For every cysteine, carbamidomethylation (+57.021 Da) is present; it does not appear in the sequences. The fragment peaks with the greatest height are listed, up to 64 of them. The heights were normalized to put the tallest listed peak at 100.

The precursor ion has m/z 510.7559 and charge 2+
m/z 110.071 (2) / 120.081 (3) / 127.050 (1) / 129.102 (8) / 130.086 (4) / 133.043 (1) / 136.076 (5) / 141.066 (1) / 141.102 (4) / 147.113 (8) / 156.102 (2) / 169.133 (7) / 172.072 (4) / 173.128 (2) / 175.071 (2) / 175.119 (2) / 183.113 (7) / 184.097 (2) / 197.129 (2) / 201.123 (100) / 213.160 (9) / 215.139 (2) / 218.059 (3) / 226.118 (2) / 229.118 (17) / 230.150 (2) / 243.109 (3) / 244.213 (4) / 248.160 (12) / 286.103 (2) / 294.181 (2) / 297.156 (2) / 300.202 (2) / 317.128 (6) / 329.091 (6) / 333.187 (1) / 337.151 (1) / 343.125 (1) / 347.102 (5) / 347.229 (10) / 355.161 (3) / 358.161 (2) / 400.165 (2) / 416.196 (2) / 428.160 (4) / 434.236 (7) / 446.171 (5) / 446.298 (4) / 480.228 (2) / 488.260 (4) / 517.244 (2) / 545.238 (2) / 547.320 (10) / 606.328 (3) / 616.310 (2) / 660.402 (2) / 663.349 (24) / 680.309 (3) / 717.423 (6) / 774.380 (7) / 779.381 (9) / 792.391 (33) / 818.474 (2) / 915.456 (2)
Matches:
  DLEGCVVTK (0.99)
Modified residues: only the fixed ones | Elemental formula: C42H73N11O16S | Mass error: +1.5 ppm | Share of listed intensity explained: 66% | Order not shown by the fragments: D1-L2
Identified fragments:
| m/z | ion |
|---|---|
| 129.102 | y1-18 |
| 130.086 | y1-17 |
| 133.043 | imm C(cam) |
| 147.113 | y1 |
| 201.123 | a2 |
| 215.139 | y4-17(2+) |
| 218.059 | int. GC |
| 229.118 | b2 |
| 230.150 | y2-18 |
| 248.160 | y2 |
| 317.128 | int. GCV |
| 329.091 | int. EGC-18 |
| 347.102 | int. EGC |
| 347.229 | y3 |
| 358.161 | b3 |
| 416.196 | int. GCVV |
| 446.171 | int. EGCV |
| 446.298 | y4 |
| 606.328 | y5 |
| 663.349 | y6 |
| 774.380 | y7-18 |
| 792.391 | y7 |

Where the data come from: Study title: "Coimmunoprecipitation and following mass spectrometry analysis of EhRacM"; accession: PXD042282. The biological material was derived from Entamoeba histolytica HM-1:IMSS. Proteins were subjected to digestion with trypsin. MS instrument: Orbitrap Fusion Lumos.